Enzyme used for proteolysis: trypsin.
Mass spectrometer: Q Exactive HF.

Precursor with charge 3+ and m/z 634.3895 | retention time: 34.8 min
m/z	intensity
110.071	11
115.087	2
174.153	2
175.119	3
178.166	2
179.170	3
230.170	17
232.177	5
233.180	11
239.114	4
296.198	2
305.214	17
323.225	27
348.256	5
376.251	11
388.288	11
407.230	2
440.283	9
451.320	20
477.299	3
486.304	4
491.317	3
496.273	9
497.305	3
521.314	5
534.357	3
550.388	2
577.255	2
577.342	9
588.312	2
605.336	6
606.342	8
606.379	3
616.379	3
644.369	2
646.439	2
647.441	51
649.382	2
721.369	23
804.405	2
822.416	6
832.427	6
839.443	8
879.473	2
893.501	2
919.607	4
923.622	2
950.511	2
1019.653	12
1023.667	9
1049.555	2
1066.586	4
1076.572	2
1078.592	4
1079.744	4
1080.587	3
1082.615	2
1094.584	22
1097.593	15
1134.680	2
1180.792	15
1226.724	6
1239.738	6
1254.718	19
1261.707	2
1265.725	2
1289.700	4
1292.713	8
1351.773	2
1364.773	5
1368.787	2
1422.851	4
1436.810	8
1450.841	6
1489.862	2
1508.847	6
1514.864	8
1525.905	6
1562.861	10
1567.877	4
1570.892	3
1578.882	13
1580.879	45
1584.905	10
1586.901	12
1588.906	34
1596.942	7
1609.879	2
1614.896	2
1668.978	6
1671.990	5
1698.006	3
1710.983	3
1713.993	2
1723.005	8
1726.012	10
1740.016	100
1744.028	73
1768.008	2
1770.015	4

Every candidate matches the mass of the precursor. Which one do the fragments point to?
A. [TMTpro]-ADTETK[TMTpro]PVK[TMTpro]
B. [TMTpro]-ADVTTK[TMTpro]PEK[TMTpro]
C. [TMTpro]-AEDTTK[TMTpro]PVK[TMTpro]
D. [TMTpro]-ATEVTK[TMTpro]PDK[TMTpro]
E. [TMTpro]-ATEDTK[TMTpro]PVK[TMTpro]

[TMTpro]-ATEDTK[TMTpro]PVK[TMTpro], labeled E. Matching b and y ions: 12 for A, 4 for B, 12 for C, 6 for D and 14 for E.

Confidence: near certain, 99%
Identified fragments: 647.441 y3 | 721.369 b4 | 451.320 y1 | 1254.718 b6 | 305.214 whole tag | 1180.792 y5 | 376.251 b1 | 606.342 b3 | 1525.905 y8 | 822.416 b5 | 1450.841 b8 | 1226.724 a6 | 348.256 a1 | 1422.851 a8 | 1079.744 y4 | 477.299 b2 | 550.388 y2 | 649.382 int. DTK[TMTpro] | 1351.773 b7 | 804.405 b5-H2O